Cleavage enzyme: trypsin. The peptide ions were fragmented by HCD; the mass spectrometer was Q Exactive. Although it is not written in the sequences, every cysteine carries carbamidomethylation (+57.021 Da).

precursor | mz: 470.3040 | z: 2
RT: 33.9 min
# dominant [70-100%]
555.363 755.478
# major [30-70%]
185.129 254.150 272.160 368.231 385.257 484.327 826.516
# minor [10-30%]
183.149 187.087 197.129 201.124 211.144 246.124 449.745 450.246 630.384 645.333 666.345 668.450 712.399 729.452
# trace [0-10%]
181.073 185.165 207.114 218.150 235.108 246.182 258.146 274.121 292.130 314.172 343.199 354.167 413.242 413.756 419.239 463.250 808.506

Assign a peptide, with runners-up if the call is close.
IASIAVPLR, probability 99%

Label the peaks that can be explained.
* 385.26 = y(3)
* 484.33 = y(4)
* 555.36 = y(5)
* 668.45 = y(6)
* 755.48 = y(7)
* 826.52 = y(8)
* 413.76 = y(8)++
* 185.13 = b(2)
* 272.16 = b(3)
* 368.23 = y(3)-NH3
* 808.51 = y(8)-H2O
* 254.15 = b(3)-H2O
* 183.15 = int PL-CO
* 197.13 = int VP
* 201.12 = int SI
* 211.14 = int PL
* 343.20 = int ASIA